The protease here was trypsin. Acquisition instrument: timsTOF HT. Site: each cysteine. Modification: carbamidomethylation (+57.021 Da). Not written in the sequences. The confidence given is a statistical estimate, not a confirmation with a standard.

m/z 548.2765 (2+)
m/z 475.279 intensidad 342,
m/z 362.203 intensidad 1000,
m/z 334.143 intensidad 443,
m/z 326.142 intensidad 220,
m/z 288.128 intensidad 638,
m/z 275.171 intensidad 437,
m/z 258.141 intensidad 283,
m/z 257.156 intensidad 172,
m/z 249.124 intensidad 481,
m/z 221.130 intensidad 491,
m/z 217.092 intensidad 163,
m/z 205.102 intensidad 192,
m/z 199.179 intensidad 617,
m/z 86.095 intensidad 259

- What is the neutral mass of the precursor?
  1094.538 Da, calculated as (m/z − 1.00728) × 2.

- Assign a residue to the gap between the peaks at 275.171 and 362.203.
  Gap of 87.032 observed, consistent with residue mass 87.032 for serine (S).

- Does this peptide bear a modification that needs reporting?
  None.

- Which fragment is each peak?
  m/z 275.171: y2
m/z 362.203: y3
m/z 475.279: y4
m/z 334.143: b3
m/z 258.141: y2-NH3
m/z 221.130: int. FT-CO
m/z 249.124: int. FT
m/z 86.095: imm. L/I

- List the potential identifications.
  1. DAFTWLSQK | 95%

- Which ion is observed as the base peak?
  What appears at m/z 362.203 is y3, namely the last 3 residues (SQK), charge 1+.

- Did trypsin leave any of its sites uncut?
  No missed sites.

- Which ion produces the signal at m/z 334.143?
  Peak at m/z 334.143, assigned b3: the first 3 residues (DAF), charge 1+.

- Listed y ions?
  y2, y3 and y4.